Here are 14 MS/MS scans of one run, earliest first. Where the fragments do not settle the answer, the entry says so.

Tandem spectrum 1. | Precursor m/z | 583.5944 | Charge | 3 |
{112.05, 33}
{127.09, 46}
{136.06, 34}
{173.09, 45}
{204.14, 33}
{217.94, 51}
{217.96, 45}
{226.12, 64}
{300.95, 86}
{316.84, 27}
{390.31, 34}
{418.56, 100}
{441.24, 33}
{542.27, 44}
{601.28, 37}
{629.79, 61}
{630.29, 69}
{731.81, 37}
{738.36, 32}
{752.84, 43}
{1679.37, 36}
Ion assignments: no assignments
Candidate peptides: no peptide assigned
Precursor neutral mass: 1747.761 Da

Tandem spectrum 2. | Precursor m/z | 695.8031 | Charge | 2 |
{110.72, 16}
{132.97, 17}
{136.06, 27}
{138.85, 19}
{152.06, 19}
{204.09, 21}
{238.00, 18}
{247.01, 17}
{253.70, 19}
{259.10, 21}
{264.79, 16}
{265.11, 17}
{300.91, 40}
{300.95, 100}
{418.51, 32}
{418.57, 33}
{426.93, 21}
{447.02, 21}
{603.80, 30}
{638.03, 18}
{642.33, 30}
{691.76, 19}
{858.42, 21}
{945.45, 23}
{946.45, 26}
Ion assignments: no assignments
Candidate peptides: not identified
Precursor neutral mass: 1389.592 Da

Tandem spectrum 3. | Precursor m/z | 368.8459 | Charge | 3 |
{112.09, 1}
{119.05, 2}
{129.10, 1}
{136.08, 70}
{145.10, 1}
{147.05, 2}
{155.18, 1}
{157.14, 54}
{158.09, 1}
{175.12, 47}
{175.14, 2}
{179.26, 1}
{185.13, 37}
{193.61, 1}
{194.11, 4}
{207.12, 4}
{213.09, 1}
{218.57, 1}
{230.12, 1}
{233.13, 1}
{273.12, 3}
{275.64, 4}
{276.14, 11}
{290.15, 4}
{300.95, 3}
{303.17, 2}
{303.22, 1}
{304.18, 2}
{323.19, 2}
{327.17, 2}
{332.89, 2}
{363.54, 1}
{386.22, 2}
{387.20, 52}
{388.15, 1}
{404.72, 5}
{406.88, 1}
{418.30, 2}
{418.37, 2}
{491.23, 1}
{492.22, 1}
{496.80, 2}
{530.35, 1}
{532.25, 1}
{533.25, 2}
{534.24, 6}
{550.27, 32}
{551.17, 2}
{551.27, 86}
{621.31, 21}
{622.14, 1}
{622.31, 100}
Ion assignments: no assignments
Candidate peptides: no reliable match
Precursor neutral mass: 1103.516 Da

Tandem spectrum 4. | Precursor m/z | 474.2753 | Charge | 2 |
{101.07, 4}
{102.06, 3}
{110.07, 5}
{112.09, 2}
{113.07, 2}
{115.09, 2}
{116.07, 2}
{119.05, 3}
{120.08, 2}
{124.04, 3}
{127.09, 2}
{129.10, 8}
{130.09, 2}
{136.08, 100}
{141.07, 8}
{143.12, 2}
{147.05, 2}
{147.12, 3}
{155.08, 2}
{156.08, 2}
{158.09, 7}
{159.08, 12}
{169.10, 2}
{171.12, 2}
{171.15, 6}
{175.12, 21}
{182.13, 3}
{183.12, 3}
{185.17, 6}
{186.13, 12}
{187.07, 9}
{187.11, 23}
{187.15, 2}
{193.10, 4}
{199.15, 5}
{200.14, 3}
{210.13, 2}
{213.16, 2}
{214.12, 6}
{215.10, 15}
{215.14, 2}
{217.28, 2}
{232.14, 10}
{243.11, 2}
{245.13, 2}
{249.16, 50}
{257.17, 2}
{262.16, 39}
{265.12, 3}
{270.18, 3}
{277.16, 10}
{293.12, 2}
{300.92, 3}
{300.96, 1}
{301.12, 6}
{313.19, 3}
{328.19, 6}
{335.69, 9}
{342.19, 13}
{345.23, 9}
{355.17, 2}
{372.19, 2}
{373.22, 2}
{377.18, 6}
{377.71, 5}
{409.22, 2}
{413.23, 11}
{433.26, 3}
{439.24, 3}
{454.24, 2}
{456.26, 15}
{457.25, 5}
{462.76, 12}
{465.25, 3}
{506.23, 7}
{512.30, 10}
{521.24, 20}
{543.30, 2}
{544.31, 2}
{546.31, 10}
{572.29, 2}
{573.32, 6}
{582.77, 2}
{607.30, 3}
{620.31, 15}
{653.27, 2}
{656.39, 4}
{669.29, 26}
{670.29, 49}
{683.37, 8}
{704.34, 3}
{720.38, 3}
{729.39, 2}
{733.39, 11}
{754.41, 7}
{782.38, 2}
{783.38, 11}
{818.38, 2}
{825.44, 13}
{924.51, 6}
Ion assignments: no assignments
Candidate peptides: no peptide assigned
Precursor neutral mass: 946.536 Da

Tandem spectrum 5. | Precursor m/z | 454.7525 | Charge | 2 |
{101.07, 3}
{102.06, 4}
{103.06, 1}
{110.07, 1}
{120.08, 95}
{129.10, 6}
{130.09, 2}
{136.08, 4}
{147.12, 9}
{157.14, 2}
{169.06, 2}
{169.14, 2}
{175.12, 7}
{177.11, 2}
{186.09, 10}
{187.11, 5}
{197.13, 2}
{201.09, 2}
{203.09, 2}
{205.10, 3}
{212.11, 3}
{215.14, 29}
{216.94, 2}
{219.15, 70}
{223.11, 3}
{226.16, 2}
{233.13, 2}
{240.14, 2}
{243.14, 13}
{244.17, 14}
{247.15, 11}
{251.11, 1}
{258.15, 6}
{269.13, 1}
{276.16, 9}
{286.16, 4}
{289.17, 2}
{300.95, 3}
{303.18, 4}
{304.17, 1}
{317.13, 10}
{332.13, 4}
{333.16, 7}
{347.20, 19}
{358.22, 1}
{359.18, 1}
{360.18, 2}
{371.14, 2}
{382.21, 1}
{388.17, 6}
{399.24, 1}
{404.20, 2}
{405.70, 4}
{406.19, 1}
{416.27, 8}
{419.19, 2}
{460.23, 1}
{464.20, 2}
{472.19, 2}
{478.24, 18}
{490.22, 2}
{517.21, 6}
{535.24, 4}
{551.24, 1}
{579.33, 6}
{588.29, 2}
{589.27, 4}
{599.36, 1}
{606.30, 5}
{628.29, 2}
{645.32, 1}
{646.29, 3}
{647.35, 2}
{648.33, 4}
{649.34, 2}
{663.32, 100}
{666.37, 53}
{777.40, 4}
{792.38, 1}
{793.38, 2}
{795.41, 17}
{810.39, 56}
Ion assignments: y1 +R (175.12), y2 +Q (303.18), y3 +I (416.27), y4 +Y (579.33), y5 +S (666.37), y6 +E (795.41), b2 +LE (243.14), y2-NH3 (286.16), y3-NH3 (399.24), y5-NH3 (649.34), y6-H2O (777.40), a2 (215.14), imm Q (101.07), imm E (102.06), imm Y (136.08)
Candidate peptides:
  LESYIQR (confidence 0.95)
PTMs: none
Precursor neutral mass: 907.490 Da

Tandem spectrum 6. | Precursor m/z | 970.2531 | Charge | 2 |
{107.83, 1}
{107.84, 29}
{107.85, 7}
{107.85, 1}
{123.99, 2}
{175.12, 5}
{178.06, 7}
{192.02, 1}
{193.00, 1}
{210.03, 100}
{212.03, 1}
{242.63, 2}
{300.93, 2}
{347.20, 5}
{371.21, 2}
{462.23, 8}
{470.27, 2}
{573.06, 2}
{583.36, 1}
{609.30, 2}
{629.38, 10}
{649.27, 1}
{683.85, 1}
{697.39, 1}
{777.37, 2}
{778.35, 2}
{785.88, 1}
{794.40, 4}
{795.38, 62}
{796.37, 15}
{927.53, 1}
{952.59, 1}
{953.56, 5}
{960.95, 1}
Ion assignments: no assignments
Candidate peptides: no reliable match
Precursor neutral mass: 1938.492 Da

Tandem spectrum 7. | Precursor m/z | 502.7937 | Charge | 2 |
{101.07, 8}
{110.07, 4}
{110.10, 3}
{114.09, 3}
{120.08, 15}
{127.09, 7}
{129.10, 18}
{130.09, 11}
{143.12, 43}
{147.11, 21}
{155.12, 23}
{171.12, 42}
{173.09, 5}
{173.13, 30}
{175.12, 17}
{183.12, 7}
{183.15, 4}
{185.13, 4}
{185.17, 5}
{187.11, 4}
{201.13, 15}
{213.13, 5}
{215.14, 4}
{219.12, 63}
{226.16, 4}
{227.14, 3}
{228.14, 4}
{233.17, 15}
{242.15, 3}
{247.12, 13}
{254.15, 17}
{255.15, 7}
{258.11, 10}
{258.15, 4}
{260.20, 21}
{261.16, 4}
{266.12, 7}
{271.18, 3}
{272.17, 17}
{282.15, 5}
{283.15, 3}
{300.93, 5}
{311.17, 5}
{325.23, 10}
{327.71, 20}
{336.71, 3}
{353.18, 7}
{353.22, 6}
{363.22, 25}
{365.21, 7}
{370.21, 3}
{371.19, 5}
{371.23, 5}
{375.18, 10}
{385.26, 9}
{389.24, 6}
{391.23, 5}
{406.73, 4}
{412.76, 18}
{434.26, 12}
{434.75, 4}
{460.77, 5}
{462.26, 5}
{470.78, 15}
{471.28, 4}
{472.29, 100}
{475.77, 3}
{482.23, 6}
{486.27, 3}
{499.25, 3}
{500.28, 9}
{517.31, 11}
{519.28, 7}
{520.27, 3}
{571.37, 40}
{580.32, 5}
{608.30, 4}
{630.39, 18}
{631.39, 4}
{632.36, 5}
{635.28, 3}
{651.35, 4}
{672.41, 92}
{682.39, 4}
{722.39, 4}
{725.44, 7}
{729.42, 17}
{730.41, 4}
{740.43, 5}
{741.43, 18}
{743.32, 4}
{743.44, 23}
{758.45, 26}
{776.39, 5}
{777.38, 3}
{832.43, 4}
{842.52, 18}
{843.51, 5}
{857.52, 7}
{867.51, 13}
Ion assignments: no assignments
Candidate peptides: no confident match
Precursor neutral mass: 1003.573 Da

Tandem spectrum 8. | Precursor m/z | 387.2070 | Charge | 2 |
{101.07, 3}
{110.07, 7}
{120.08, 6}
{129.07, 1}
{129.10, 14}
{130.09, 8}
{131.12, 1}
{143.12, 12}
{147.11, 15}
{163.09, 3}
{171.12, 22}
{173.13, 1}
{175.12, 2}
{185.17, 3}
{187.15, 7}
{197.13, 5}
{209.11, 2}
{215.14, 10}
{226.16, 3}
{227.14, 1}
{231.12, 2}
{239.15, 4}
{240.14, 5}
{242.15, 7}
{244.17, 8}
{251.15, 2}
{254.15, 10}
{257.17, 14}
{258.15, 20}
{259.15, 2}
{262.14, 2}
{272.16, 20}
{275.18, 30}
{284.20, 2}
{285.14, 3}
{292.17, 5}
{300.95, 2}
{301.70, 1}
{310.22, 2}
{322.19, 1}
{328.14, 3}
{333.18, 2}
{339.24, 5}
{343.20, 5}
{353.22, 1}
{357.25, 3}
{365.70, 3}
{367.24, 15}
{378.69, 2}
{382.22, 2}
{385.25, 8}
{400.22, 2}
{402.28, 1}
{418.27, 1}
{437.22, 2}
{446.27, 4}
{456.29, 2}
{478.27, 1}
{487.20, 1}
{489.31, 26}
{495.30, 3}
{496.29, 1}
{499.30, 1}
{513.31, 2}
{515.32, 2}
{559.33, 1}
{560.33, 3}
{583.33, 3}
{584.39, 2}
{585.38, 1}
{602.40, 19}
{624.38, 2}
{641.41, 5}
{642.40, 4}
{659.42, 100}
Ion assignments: no assignments
Candidate peptides: none found
Precursor neutral mass: 772.399 Da

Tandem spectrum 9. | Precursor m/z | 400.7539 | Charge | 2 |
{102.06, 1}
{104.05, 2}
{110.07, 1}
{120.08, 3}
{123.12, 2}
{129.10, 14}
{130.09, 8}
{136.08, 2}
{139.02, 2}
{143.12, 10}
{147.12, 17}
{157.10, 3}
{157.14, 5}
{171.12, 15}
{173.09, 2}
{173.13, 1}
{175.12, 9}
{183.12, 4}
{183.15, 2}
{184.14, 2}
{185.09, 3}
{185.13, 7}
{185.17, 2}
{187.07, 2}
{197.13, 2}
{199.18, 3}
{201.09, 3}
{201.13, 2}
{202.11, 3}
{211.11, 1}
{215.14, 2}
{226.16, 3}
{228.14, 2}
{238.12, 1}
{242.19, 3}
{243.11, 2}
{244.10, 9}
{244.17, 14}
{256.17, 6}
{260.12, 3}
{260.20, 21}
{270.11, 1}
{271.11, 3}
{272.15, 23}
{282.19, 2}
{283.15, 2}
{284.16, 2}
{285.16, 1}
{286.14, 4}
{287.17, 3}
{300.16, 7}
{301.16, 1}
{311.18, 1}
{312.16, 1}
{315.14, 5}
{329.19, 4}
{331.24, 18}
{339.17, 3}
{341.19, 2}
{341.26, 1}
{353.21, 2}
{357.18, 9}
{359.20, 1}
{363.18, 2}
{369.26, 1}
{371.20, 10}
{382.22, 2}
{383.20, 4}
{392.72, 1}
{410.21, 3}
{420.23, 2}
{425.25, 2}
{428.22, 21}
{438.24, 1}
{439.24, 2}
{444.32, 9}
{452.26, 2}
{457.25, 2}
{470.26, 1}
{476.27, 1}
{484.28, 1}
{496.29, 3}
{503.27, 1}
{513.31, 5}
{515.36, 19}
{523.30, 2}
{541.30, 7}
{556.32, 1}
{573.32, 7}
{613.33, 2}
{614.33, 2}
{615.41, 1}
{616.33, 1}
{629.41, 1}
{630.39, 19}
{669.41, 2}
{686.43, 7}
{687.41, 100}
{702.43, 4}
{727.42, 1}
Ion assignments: y1 +K (147.12), y2 +I (260.20), y3 +A (331.24), y5 +IA (515.36), y6 +D (630.39), b2 +GL (171.12), b3 +D (286.14), b5 +IA (470.26), b6 +A (541.30), y1-H2O (129.10), y1-NH3 (130.09), y2-H2O (242.19), b5-H2O (452.26), b6-H2O (523.30), a2 (143.12), a6 (513.31), internal IAA (256.17), internal DIA (300.16), internal IAAI (369.26), internal DIAA (371.20)
Candidate peptides:
  GLDIAAIK (confidence 0.45)
  GLDAIAIK (confidence 0.10)
  something else (confidence 0.45)
Precursor neutral mass: 799.493 Da

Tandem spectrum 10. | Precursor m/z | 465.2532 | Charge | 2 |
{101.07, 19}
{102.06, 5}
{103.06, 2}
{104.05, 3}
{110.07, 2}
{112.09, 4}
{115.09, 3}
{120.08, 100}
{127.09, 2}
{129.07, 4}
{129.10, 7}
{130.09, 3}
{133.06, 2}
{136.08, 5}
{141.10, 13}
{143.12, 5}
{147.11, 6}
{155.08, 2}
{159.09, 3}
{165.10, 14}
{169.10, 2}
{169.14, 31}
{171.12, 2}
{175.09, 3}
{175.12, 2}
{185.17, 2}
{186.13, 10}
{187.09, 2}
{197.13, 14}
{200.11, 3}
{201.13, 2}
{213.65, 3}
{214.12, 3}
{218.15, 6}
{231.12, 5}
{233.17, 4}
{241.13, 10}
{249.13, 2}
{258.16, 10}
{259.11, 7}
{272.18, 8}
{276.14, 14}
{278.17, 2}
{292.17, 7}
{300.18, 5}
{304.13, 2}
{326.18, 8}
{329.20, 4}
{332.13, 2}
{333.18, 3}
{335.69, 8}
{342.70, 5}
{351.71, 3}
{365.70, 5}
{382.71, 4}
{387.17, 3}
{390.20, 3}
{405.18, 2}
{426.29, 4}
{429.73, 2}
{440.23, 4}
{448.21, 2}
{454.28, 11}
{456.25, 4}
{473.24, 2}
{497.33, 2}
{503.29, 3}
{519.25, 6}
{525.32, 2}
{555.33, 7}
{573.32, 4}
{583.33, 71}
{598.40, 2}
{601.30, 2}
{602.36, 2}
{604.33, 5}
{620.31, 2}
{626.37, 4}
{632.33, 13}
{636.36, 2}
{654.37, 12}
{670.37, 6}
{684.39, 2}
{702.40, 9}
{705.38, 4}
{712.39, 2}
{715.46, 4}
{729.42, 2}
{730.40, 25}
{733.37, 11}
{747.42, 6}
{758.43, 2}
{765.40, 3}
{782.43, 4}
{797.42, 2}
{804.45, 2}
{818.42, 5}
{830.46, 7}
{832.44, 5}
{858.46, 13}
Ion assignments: y1 +K (147.11), y3 +QD (390.20), y4 +I (503.29), b2 +VP (197.13), b3 +E (326.18), y1-H2O (129.10), y1-NH3 (130.09), a2 (169.14), precursor-H2O^2 (456.25), imm Q (101.07), imm E (102.06)
Candidate peptides:
  VPETIQDK (confidence 0.50)
  something else (confidence 0.50)
Precursor neutral mass: 928.492 Da

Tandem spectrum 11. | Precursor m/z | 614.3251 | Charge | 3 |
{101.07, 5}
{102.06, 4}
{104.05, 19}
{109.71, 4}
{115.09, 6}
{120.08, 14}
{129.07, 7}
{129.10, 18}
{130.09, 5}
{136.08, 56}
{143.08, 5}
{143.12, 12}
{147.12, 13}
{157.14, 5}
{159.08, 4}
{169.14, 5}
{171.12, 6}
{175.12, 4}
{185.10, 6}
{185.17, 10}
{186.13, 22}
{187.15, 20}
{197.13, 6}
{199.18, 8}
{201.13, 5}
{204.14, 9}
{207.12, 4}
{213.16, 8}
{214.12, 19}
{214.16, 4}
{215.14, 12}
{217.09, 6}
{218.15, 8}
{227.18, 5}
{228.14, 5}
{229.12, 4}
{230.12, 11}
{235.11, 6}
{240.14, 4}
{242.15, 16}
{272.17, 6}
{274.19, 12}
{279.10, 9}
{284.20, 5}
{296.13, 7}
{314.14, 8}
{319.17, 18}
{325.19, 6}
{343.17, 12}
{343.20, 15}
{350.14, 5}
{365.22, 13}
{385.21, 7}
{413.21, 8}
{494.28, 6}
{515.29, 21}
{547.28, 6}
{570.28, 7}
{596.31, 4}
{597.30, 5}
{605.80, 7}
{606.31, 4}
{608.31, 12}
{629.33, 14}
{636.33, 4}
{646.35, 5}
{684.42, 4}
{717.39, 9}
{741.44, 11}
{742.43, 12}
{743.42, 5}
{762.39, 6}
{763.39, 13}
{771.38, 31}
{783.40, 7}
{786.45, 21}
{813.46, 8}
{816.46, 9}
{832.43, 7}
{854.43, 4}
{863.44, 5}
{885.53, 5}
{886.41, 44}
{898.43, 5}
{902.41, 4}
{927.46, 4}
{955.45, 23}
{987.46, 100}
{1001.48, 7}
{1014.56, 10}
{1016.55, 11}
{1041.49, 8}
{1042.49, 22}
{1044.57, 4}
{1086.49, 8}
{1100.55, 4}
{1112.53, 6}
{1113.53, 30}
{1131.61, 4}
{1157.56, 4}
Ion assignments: no assignments
Candidate peptides: not identified
Precursor neutral mass: 1839.953 Da

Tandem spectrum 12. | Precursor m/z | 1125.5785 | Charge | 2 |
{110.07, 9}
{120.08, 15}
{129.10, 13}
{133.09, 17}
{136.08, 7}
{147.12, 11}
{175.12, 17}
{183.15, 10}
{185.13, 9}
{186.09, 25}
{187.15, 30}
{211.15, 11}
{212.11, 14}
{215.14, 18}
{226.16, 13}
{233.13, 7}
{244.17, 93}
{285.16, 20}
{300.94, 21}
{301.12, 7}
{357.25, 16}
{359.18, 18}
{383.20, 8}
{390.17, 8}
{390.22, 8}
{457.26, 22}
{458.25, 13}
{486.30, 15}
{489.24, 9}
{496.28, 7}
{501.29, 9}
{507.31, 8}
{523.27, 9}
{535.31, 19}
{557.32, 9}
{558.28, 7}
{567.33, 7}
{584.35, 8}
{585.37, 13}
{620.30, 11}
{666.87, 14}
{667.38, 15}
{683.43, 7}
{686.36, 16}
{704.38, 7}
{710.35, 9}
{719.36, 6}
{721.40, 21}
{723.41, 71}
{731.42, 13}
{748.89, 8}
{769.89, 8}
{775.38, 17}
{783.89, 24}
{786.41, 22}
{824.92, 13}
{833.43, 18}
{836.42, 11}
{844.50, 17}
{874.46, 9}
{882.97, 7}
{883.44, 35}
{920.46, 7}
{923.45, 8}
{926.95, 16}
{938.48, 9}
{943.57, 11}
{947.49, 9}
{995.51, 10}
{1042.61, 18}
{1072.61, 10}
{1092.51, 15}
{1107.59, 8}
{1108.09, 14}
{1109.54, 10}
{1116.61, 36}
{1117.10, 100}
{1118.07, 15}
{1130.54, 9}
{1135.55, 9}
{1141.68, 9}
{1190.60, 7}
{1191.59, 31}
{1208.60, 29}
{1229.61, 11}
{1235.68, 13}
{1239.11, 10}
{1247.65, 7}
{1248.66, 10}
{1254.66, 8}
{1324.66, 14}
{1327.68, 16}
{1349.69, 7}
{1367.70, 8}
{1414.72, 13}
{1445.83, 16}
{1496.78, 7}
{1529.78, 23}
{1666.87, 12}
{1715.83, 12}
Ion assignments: y1 +R (175.12), y4 +GYY (558.28), y7 +PVE (883.44), y11 (1327.68), y12 +S (1414.72), y14 +WD (1715.83), y15^2 +H (926.95), b2 +GQ (186.09), b3 +V (285.16), b5 +IH (535.31), b6 +W (721.40), b7 +D (836.42), b8 +S (923.45), b12 (1367.70), b12-H2O (1349.69), a5 (507.31), imm H (110.07), imm F (120.08), imm Y (136.08)
Candidate peptides:
  GQVIHWDSPFSIPVEGYYR (confidence 0.90)
PTMs: none
Protein: tRNA pseudouridine synthase A (truA, A0A2X0RTB3)
Position in protein: 60-78
Taxon: Brochothrix thermosphacta
Precursor neutral mass: 2249.142 Da

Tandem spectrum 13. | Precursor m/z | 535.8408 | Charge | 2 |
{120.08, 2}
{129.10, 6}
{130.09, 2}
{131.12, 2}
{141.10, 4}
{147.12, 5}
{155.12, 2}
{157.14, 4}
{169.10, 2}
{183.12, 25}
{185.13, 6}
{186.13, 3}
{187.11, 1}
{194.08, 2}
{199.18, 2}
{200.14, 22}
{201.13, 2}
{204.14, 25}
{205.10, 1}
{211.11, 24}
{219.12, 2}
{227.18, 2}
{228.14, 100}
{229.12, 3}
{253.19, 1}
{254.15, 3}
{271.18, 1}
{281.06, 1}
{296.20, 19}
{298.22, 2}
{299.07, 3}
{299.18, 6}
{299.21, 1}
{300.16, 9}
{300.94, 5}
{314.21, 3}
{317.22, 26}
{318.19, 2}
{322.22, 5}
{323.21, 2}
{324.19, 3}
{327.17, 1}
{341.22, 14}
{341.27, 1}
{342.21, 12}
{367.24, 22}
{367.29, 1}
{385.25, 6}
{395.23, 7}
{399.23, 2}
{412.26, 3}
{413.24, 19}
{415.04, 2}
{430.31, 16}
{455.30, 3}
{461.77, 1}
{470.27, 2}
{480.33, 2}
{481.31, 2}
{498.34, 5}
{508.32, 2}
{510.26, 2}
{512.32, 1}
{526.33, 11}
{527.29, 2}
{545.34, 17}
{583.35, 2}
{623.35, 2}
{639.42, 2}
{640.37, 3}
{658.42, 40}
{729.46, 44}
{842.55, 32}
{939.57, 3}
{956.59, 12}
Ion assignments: y1 +K (147.12), y2 +G (204.14), y3 +L (317.22), y4 +I (430.31), y5 +D (545.34), y6 +L (658.42), y7 +A (729.46), y8 +L (842.55), y9 +N (956.59), b2 +LN (228.14), b3 +L (341.22), b4 +A (412.26), b6 +LD (640.37), y1-H2O (129.10), y1-NH3 (130.09), y2-H2O (186.13), y2-NH3 (187.11), y3-H2O (299.21), y9-NH3 (939.57), b2-NH3 (211.11), b3-H2O (323.21), b3-NH3 (324.19), b4-NH3 (395.23), b5-NH3 (508.32), b6-NH3 (623.35), a2 (200.14), precursor-H2O^2 (526.33), internal LA-CO (157.14), internal LA (185.13), internal IL-CO (199.18), internal LD-CO (201.13), internal IL (227.18), internal LD (229.12), internal LAL (298.22), internal NLA (299.18), internal ALD (300.16), internal LDI (342.21), internal DILG (399.23), internal LALD (413.24), internal LDIL (455.30)
Candidate peptides:
  LNLALDILGK picked at isotope +1 (confidence 0.90)
PTMs: none
Precursor neutral mass: 1069.667 Da (M+1 peak)

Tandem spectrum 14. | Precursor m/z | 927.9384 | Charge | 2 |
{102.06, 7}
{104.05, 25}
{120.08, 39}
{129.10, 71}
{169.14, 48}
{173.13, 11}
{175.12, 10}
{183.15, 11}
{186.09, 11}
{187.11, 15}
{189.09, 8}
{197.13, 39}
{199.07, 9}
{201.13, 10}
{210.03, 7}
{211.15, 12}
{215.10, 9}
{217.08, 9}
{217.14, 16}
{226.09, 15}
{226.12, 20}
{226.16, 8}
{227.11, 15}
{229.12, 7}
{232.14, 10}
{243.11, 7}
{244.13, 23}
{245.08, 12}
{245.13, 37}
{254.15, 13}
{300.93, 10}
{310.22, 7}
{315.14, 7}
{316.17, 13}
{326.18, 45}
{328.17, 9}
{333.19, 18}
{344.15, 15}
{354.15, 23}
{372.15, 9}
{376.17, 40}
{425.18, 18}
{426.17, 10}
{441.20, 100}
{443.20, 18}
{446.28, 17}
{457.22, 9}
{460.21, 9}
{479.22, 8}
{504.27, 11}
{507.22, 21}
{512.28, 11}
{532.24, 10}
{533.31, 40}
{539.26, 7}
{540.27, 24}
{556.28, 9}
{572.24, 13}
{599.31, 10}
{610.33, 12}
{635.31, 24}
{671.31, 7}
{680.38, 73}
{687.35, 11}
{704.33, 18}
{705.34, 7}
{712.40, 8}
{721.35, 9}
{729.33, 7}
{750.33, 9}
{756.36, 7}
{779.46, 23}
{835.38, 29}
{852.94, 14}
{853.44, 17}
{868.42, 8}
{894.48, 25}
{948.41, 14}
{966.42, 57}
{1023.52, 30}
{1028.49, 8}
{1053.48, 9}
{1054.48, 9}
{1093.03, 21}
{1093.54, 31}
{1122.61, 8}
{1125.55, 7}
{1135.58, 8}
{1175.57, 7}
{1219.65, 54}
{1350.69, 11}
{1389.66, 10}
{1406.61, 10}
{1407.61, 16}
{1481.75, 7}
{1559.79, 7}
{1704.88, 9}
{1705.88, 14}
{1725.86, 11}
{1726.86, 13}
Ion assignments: y6 (729.33), y8^2 +EV (479.22), y9 +A (1028.49), b3-H2O (254.15), imm M (104.05), imm F (120.08)
Candidate peptides:
  ASLFTC(+57.02)FAEVYNSSMK (confidence 0.45)
  something else (confidence 0.55)
Precursor neutral mass: 1853.862 Da

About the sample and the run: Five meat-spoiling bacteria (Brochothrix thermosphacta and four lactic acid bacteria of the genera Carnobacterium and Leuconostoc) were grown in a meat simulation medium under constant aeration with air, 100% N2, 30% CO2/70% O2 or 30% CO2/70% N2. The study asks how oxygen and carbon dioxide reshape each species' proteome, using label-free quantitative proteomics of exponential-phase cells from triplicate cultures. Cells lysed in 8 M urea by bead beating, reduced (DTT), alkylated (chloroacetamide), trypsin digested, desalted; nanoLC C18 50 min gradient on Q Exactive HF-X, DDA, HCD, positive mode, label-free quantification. Protein digestion was performed with trypsin. Measured on Q Exactive HF-X (HCD).